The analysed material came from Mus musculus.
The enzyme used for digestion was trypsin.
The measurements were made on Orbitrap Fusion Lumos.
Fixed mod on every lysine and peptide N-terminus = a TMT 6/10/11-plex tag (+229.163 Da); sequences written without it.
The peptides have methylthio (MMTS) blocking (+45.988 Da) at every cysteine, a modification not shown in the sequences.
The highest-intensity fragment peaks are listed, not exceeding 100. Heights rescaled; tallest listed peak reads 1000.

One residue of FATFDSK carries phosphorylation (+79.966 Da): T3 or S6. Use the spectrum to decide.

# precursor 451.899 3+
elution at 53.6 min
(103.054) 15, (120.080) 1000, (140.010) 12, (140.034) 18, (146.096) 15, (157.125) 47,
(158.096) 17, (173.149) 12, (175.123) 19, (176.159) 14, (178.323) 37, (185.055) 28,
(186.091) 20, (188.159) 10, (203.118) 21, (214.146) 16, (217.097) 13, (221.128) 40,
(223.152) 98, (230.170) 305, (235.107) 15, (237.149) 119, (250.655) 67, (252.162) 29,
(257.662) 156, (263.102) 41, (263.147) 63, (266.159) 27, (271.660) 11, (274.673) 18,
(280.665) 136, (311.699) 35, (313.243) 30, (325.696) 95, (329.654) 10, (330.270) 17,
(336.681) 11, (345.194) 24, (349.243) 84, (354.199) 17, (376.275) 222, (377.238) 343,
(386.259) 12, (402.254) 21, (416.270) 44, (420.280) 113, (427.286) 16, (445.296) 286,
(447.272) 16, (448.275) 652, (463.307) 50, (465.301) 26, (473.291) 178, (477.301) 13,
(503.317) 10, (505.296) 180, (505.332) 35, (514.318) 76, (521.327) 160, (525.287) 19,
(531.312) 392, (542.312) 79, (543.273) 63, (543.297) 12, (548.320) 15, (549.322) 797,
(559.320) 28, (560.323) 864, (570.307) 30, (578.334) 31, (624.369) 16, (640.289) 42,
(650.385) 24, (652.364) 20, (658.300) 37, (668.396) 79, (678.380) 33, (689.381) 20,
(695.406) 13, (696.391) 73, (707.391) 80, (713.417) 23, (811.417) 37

FATFDS(+79.97)K, with S6 as the site. S6, not T3, is consistent with y2 at 543.273, b3 at 549.322 and b4 at 696.391.

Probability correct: 99%
Assignments:
imm(F): 120.080
y2-H3PO4 2+: 223.152
whole tag: 230.170
internal FD-CO: 235.107
internal FD: 263.102
y3-H3PO4 2+: 280.665
y3 2+: 329.654
a1: 349.243
y4-H3PO4 2+: 354.199
y1: 376.275
b1: 377.238
a2: 420.280
y2-H3PO4: 445.296
b2: 448.275
a3: 521.327
b3-H2O: 531.312
y2: 543.273
b3: 549.322
y3-H3PO4: 560.323
y3-H2O: 640.289
y3: 658.300
a4: 668.396
b4-H2O: 678.380
b4: 696.391
y4-H3PO4: 707.391
b5: 811.417